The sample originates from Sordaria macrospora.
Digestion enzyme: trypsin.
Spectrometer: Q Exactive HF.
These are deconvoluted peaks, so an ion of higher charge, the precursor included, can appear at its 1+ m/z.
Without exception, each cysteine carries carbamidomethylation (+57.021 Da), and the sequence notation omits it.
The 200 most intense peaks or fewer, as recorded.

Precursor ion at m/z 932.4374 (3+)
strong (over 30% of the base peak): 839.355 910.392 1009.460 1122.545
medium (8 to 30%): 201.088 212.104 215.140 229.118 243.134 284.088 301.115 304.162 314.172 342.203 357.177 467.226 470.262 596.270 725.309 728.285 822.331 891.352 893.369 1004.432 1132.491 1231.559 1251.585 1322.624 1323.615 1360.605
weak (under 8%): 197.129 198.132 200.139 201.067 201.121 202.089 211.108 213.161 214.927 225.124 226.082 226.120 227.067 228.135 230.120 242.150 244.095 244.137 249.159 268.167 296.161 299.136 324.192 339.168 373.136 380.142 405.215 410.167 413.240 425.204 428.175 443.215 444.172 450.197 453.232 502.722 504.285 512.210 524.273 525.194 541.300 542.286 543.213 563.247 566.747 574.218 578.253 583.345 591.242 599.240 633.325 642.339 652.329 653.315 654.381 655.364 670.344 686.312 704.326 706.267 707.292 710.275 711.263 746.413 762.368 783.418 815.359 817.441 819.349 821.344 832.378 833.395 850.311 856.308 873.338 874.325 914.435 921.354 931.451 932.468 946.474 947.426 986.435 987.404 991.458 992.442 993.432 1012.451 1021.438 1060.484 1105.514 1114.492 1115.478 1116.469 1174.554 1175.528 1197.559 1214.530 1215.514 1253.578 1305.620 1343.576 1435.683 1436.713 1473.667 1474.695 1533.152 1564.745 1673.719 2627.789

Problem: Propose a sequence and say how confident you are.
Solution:
#1 GQDPNSEYIQVELAEIVANEEYER - 0.99

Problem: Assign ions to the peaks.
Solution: 200.139 is int(QV-CO), 201.088 is int(AE), 201.121 is int(VE-CO), 202.089 is int(AE) M+1, 211.108 is int(VE-H2O), 212.104 is int(PN), 213.161 is int(IV), 215.140 is int(EL-CO), 225.124 is int(EL-H2O), 228.135 is int(QV), 229.118 is int(VE), 230.120 is int(VE) M+1, 242.150 is int(IQ), 243.134 is int(EL), 244.095 is int(QD), 244.137 is int(EL) M+1, 284.088 is b3-NH3, 296.161 is int(ELA-H2O), 299.136 is int(PNS), 301.115 is b3, 304.162 is y2, 314.172 is int(ELA), 324.192 is int(VEL-H2O), 339.168 is int(QVE-H2O), 342.203 is int(VEL), 357.177 is int(QVE), 373.136 is int(NEE), 405.215 is int(YIQ), 413.240 is int(VELA), 428.175 is int(PNSE), 443.215 is int(ELAE), 444.172 is int(ANEE), 450.197 is y3-NH3, 467.226 is y3, 470.262 is int(IQVE), 504.285 is int(YIQV), 512.210 is b5, 578.253 is y4-H2O, 591.242 is int(PNSEY), 596.270 is y4, 599.240 is b6, 704.326 is int(PNSEYI), 707.292 is y5-H2O, 710.275 is b7-H2O, 711.263 is b7-NH3, 725.309 is y5, 728.285 is b7, 821.344 is y6-H2O, 822.331 is y6-NH3, 839.355 is y6, 873.338 is b8-H2O, 874.325 is b8-NH3, 891.352 is b8, 893.369 is y7-NH3, 910.392 is y7, 987.404 is b9-NH3, 991.458 is y8-H2O, 992.442 is y8-NH3, 1004.432 is b9, 1009.460 is y8, 1105.514 is y9-NH3, 1114.492 is b10-H2O, 1122.545 is y9, 1132.491 is b10, 1214.530 is b11-NH3, 1231.559 is b11, 1251.585 is y10, 1305.620 is y22^2, 1322.624 is y11, 1343.576 is b12-NH3, 1360.605 is b12, 1564.745 is y13

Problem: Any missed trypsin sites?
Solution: It has none.

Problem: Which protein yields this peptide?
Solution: Major facilitator superfamily (MFS) profile domain-containing protein (SMACR_06024, A0A8S8ZBG8), residues 253 to 276.